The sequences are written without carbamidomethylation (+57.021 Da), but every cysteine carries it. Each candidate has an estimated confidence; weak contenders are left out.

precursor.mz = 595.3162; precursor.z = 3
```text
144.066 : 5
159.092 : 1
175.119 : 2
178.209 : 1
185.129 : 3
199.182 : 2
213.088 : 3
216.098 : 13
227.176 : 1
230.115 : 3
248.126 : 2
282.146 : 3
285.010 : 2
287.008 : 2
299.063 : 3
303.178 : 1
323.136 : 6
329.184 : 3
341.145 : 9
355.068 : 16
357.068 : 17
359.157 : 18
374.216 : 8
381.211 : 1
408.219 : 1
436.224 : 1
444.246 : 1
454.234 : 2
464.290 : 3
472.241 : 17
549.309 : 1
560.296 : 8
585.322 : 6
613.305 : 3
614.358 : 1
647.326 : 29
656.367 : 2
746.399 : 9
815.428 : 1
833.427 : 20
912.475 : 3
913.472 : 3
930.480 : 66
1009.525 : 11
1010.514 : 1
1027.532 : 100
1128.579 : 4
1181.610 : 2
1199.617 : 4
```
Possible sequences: {"(ac)-TSQIIATPPSVSWAQR": "99%"}
PTMs: acetylation on the N-terminus
Explained intensity: 85%
Bond coverage: 14 of 15
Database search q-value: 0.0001
From protein: Uncharacterized protein CG16817-like (LOC113492686, A0A7E5VCR1)
Taxon: Trichoplusia ni
Peak identities:
m/z 175.119: y1 +R
m/z 303.178: y2 +Q
m/z 374.216: y3 +A
m/z 560.296: y4 +W
m/z 647.326: y5 +S
m/z 746.399: y6 +V
m/z 833.427: y7 +S
m/z 930.480: y8 +P
m/z 1027.532: y9 +P
m/z 1128.579: y10 +T
m/z 1199.617: y11 +A
m/z 144.066: b1 +(ac)-T
m/z 359.157: b3 +SQ
m/z 472.241: b4 +I
m/z 585.322: b5 +I
m/z 656.367: b6 +A
m/z 912.475: y8-H2O
m/z 1009.525: y9-H2O
m/z 1010.514: y9-NH3
m/z 1181.610: y11-H2O
m/z 213.088: b2-H2O
m/z 341.145: b3-H2O
m/z 454.234: b4-H2O
m/z 444.246: a4
m/z 185.129: IA internal
m/z 199.182: II-CO internal
m/z 216.098: SQ internal
m/z 227.176: II internal
m/z 282.146: PPS internal
m/z 329.184: SQI internal
m/z 381.211: PPSV internal
m/z 159.092: W immonium
m/z 913.472: y8-H2O isotope

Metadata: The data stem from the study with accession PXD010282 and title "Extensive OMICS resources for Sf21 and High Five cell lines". The study's record names Spodoptera frugiperda and Trichoplusia ni. Sample details: strain: High Five; material: cells; extract: tryptic peptides, high pH reversed-phase prefractionated; method: MaxQuant Andromeda peak list, HCD FTMS. Enzyme: trypsin. Charge deconvolution was applied to those fragments whose charge was readable.